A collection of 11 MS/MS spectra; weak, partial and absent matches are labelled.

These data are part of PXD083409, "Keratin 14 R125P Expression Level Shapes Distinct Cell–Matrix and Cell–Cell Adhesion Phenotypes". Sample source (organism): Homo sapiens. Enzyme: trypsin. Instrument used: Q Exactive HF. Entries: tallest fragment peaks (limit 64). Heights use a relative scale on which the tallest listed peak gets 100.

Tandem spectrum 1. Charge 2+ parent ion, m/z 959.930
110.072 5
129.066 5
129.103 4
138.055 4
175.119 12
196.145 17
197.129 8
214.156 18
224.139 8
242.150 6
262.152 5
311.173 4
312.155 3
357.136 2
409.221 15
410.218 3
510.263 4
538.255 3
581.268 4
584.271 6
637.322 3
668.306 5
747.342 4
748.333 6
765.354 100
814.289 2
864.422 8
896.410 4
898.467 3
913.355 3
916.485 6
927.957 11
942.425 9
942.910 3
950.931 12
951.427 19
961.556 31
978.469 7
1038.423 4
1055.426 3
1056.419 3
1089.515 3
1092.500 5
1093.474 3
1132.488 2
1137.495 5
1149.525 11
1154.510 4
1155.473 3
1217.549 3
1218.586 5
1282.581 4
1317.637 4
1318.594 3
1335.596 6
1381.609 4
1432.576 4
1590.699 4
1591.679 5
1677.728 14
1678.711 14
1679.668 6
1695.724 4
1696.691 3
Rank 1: QISGT[-18.0106]DGEGNNVPSGDFSR
Confidence in the match: low
Not ruled out: QISGTD[-18.0106]GEGNNVPSGDFSR (low)
Too few site-determining ions to place the modification firmly.
Species: Homo sapiens; Precursor neutral mass: 1917.845 Da
Peak assignments for the first candidate: 175.119: y1, 197.129: int. VP, 214.156: a2, 224.139: b2-18, 242.150: b2, 262.152: y2, 311.173: b3-18, 312.155: b3-17, 409.221: y3, 581.268: y5, 584.271: b6, 668.306: y6, 747.342: y7-18, 748.333: y7-17, 765.354: y7, 864.422: y8, 950.931: p-18^2, 951.427: p-17^2, 978.469: y9, 1038.423: b11-17, 1092.500: y10, 1132.488: y11-17, 1137.495: b12-17, 1149.525: y11, 1154.510: b12, 1335.596: y13, 1590.699: y16, 1677.728: y17

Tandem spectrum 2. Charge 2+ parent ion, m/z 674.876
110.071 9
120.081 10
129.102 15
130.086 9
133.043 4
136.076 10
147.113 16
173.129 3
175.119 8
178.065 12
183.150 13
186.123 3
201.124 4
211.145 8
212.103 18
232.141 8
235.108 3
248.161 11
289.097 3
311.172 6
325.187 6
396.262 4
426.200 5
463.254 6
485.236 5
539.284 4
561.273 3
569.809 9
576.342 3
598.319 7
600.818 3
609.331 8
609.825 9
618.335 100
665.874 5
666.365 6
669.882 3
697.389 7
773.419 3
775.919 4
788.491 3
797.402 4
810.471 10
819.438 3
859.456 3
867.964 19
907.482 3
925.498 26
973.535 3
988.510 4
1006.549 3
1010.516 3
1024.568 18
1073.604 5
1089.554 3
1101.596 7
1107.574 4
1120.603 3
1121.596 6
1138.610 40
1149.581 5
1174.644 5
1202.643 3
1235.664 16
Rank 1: no peptide assigned
Precursor neutral mass: 1347.737 Da

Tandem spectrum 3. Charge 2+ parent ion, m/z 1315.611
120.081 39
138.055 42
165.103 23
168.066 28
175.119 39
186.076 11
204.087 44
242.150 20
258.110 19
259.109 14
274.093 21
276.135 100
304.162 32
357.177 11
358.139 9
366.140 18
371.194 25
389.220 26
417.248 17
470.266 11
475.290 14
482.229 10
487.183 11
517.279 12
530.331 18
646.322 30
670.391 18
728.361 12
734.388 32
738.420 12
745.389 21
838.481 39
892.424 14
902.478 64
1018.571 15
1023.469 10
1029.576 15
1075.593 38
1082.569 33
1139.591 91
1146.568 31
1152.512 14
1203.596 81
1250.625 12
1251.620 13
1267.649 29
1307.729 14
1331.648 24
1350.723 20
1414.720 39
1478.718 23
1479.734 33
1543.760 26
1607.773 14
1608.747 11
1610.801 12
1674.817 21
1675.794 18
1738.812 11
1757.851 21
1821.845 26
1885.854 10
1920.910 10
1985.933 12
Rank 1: FQLQEVM[+15.9949]MEFQGPM[+31.9898]PAGMLIER
Confidence in the match: low
Not ruled out: FQLQEVM[+15.9949]MEFQGPMPAGM[+31.9898]LIER (very low)
Too few site-determining ions to place the modification firmly.
Species: Homo sapiens; Precursor neutral mass: 2629.207 Da
Peak assignments for the first candidate: 120.081: F immonium, 175.119: y1, 259.109: b2-17, 276.135: b2, 304.162: y2, 357.177: int. QEV, 371.194: int. LQE, 389.220: b3, 417.248: y3, 470.266: int. LQEV, 517.279: b4, 530.331: y4, 646.322: b5, 728.361: b6-17, 745.389: b6, 892.424: b7, 1023.469: b8, 1146.568: y10, 1152.512: b9, 1203.596: y11, 1331.648: y12, 1478.718: y13, 1607.773: y14, 1738.812: y15, 1821.845: y16-64, 1885.854: y16, 1920.910: y17-64

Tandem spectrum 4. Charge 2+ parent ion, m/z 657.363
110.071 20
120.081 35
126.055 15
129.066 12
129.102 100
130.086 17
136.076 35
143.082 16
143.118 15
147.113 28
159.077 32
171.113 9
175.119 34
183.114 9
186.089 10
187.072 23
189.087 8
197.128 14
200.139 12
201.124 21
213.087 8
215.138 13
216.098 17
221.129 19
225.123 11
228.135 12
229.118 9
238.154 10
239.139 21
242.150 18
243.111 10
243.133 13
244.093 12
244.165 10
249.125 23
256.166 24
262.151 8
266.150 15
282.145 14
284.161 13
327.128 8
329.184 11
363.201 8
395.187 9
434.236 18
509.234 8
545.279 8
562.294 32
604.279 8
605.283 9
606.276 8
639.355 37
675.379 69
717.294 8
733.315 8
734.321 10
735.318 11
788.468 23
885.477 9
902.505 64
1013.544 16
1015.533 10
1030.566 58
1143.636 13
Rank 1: [+42.0106]-QLQNIIQATSR
Confidence in the match: medium
Precursor neutral mass: 1312.711 Da
Peak assignments: 143.082: a1, 175.119: y1, 189.087: int. TS, 200.139: int. NI-28, 228.135: int. NI, 242.150: int. LQ, 243.111: int. QN, 256.166: a2, 262.151: y2, 266.150: b2-18, 284.161: b2, 329.184: y6-18^2, 363.201: y3, 434.236: y4, 509.234: b4-17, 562.294: y5, 675.379: y6, 788.468: y7, 885.477: y8-17, 902.505: y8, 1013.544: y9-17, 1030.566: y9

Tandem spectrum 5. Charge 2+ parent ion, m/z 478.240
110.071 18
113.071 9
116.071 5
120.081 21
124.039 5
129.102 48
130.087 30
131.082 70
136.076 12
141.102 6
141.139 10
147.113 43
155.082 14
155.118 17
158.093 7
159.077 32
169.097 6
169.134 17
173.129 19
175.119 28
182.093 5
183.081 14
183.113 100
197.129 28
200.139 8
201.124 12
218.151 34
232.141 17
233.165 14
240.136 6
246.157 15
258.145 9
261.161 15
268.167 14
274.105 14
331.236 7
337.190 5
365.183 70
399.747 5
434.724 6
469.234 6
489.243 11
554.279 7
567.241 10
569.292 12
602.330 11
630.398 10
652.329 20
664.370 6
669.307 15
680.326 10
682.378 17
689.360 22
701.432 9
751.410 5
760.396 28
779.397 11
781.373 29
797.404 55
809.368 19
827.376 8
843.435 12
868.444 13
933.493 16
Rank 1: no confident match
Precursor neutral mass: 954.465 Da

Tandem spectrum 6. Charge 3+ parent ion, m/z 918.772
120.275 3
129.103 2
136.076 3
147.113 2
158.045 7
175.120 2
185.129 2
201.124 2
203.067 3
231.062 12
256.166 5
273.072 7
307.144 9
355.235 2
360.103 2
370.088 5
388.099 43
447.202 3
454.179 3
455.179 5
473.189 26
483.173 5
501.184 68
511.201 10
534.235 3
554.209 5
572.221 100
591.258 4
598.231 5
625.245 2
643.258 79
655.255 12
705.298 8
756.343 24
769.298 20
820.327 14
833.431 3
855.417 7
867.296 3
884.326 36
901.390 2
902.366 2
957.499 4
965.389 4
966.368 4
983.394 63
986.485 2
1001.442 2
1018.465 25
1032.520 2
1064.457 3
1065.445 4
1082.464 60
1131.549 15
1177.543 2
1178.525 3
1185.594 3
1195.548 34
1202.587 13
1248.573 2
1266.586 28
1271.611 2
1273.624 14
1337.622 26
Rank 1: not identified
Precursor neutral mass: 2753.294 Da

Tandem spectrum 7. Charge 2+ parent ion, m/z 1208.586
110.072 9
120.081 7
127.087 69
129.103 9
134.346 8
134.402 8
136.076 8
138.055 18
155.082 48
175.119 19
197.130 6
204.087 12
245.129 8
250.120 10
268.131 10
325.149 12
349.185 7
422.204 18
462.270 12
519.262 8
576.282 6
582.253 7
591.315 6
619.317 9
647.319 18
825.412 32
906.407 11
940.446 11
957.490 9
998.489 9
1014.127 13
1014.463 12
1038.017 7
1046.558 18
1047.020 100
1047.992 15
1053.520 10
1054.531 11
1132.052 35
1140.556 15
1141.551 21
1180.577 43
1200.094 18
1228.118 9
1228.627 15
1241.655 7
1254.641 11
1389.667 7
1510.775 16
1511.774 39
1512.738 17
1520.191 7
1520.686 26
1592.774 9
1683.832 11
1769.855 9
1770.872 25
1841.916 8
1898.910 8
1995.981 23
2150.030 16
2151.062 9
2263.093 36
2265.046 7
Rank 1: GPP[+15.9949]GPPGASGDGSLLSLDYAELSSR
Confidence in the match: medium
Precursor neutral mass: 2415.157 Da
Peak assignments: 127.087: a2, 136.076: Y immonium, 155.082: b2, 175.119: y1, 245.129: y2-17, 250.120: b3-18, 268.131: b3, 325.149: b4, 349.185: y3, 422.204: b5, 462.270: y4, 519.262: b6, 576.282: b7, 591.315: y5, 647.319: b8, 825.412: y7, 906.407: b11, 940.446: y8, 1038.017: y21-17^2, 1053.520: y9, 1054.531: y9 13C, 1140.556: y10, 1141.551: y10 13C, 1200.094: p-17^2, 1510.775: y14, 1769.855: y17

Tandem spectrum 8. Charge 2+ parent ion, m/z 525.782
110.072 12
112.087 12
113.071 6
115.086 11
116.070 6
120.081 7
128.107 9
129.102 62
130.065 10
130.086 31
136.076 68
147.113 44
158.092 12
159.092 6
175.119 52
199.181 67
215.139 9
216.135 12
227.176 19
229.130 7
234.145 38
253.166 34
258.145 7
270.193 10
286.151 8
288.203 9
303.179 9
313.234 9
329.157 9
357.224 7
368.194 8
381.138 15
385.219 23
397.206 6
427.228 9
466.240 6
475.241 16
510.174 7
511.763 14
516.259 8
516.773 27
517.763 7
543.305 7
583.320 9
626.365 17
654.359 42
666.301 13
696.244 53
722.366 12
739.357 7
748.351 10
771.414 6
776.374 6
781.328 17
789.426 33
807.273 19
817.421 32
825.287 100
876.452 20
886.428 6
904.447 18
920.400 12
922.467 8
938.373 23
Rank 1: unknown
Precursor neutral mass: 1049.549 Da

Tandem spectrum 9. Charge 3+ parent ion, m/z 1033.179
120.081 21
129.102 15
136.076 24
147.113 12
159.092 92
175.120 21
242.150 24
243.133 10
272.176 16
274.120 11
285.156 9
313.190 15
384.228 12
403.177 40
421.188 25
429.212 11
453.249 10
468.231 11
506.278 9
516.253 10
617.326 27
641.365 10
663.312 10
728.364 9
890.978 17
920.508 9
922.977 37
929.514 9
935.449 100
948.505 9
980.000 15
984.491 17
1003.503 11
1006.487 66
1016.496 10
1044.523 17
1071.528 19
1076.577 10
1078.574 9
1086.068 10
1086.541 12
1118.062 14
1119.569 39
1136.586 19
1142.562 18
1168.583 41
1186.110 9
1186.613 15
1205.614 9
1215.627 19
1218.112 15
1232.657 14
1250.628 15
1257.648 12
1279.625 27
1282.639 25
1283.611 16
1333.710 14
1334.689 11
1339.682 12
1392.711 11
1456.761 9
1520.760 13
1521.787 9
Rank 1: FSWIEVTFENPQVQIHASP[+15.9949]EHVVMTR
Confidence in the match: very low
Not ruled out: FSWIEVTFENPQVQIHASPEH[+15.9949]VVMTR (very low); FSWIEVTFENPQVQIHASPEHVVM[+15.9949]TR (very low)
Too few site-determining ions to place the modification firmly.
Precursor neutral mass: 3096.515 Da
Peak assignments for the first candidate: 120.081: F immonium, 159.092: W immonium, 175.120: y1, 242.150: int. QI, 243.133: int. IE, 274.120: int. SW, 403.177: b3-18, 421.188: b3, 429.212: int. WIE, 453.249: int. PQVQ, 506.278: y4, 663.312: b5, 922.977: y16^2, 980.000: y17^2, 984.491: y8, 1044.523: y18^2, 1071.528: y9, 1118.062: y19^2, 1142.562: y10, 1168.583: y20^2, 1218.112: y21^2, 1279.625: y11, 1282.639: y22^2, 1392.711: y12, 1520.760: y13

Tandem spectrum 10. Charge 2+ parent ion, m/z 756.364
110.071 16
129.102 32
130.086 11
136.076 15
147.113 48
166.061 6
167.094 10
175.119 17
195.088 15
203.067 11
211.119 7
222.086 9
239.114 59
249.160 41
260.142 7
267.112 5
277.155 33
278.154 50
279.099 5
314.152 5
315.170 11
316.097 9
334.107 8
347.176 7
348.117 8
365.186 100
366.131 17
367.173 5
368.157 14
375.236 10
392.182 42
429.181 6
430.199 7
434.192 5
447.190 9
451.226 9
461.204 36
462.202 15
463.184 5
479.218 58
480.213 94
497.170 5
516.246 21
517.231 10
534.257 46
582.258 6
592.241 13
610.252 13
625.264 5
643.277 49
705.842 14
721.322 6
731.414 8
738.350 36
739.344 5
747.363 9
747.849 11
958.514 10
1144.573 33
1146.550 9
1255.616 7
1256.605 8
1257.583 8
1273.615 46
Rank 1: THQ[+0.9840]GENNGLANSIR
Confidence in the match: fairly high
Calculated monoisotopic mass: 1510.7124 Da; Species: Homo sapiens; Precursor neutral mass: 1510.713 Da
Peak assignments: 110.071: H immonium, 175.119: y1, 211.119: a2, 239.114: b2, 368.157: b3, 375.236: y3, 705.842: y13^2, 747.363: p-18^2, 747.849: p-17^2, 958.514: y9, 1144.573: y11, 1255.616: y12-18, 1273.615: y12

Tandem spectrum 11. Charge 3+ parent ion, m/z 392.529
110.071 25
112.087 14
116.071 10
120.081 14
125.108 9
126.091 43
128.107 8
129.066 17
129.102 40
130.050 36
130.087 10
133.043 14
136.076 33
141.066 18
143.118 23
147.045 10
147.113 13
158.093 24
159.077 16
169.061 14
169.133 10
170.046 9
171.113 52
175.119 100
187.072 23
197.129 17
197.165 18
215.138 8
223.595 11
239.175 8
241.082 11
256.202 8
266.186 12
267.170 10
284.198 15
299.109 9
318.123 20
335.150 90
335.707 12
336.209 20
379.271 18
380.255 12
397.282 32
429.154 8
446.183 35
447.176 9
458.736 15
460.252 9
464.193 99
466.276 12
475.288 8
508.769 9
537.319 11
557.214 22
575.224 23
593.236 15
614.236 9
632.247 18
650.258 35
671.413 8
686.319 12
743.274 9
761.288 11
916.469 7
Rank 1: [+42.0106]-KLLEGEEC[+57.0215]R
Confidence in the match: fairly high
Calculated monoisotopic mass: 1174.5652 Da; Precursor neutral mass: 1174.565 Da
Peak assignments: 112.087: R-17 immonium, 133.043: C(cam) immonium, 143.118: a1, 158.093: y1-17, 159.077: int. EG-28, 169.061: int. EG-18, 171.113: b1, 175.119: y1, 187.072: int. EG, 223.595: y3-18^2, 256.202: a2, 266.186: b2-18, 267.170: b2-17, 284.198: b2, 318.123: y2-17, 335.150: y2, 379.271: b3-18, 380.255: b3-17, 397.282: b3, 446.183: y3-18, 464.193: y3, 575.224: y4-18, 593.236: y4, 632.247: y5-18, 650.258: y5, 761.288: y6-18